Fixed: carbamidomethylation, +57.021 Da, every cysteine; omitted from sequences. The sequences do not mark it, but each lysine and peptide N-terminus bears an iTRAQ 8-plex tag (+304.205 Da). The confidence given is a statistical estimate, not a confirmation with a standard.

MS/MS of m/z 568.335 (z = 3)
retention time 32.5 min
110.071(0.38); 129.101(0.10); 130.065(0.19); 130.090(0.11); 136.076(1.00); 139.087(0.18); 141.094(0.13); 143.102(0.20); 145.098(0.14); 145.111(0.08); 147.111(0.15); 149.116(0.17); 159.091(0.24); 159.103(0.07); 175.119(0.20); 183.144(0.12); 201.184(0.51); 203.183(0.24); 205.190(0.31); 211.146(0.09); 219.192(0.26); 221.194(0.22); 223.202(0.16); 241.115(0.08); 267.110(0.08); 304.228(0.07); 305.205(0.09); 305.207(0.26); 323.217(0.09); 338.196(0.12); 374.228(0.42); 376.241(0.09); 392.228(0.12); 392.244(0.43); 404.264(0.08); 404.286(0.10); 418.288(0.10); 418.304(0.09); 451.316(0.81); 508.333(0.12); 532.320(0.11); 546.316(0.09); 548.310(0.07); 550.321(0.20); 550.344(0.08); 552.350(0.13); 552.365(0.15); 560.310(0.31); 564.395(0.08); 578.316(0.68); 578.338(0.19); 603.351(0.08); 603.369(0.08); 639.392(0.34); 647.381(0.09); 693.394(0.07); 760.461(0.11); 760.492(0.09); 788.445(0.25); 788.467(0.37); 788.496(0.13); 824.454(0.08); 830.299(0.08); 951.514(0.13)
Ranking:
1. SWPLYLSTK | high, 99%
Modified residues: only the fixed ones
Elemental formula: C67[13C]14H127N17[15N]2O20
Calculated monoisotopic mass: 1701.9915 Da
Explained intensity: 39%
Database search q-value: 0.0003
Measured neutral mass: 1701.983 Da
Stretches of unproven order: P3-L4
Assignments:
  136.076 immonium Y
  159.091 immonium W
  392.244 b1
  451.316 y1
  550.321 a2
  552.365 y2
  560.310 b2-H2O
  578.316 b2
  639.392 y3
  647.381 a3
  760.461 a4
  788.467 b4
  951.514 b5

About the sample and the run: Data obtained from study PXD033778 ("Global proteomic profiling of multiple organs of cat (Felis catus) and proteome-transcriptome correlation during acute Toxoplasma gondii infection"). The sample comes from Felis catus. enzyme=trypsin. For these measurements the instrument was TripleTOF 5600.